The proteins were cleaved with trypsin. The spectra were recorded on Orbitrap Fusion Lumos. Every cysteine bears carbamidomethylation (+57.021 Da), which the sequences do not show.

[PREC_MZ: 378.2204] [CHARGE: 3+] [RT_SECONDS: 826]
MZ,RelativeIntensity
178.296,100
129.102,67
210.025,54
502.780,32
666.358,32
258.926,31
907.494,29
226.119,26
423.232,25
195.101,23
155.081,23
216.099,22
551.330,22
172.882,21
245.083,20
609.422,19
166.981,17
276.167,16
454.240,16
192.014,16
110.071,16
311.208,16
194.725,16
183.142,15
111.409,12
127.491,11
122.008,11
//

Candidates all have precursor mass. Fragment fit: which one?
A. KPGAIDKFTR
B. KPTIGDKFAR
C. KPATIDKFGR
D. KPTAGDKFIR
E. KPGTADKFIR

Answer: A
Tally of matched b and y ions: 6 for A, 2 for B, 2 for C, 3 for D and 3 for E.

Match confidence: 99%
Ions assigned: 276.167 [y2+]; 423.232 [y3+]; 551.330 [y4+]; 666.358 [y5+]; 907.494 [y8+]; 502.780 [y9++]; 226.119 [PGA internal]